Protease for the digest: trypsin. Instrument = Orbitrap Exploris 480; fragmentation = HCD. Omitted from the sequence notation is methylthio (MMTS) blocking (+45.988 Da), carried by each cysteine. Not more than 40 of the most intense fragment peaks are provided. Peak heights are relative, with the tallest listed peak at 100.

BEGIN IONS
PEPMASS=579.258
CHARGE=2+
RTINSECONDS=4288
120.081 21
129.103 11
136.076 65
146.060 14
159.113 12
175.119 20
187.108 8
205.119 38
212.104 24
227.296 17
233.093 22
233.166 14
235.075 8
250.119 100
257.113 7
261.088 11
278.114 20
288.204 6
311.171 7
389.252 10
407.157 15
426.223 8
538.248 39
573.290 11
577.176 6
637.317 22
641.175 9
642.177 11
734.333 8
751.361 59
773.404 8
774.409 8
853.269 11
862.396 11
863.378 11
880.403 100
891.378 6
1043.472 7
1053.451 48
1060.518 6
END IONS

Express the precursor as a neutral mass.
1156.501 Da; that is (m/z − 1.00728) times 2.

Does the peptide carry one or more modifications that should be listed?
Modifications to report: none.

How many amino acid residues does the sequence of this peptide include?
Its length is 9 residues.

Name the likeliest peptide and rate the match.
NYENVCTLR
Confidence: 0.99
Also possible: none

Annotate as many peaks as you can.
imm. Y at 136.076, y1 at 175.119, a2 at 250.119, b2-NH3 at 261.088, b2 at 278.114, y2 at 288.204, y3 at 389.252, b3 at 407.157, y4 at 538.248, y5 at 637.317, y6-NH3 at 734.333, y6 at 751.361, y7-H2O at 862.396, y7-NH3 at 863.378, y7 at 880.403, y8 at 1043.472

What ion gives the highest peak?
The m/z 880.403 peak is y7, meaning the last 7 residues (ENVCTLR), charge 1+.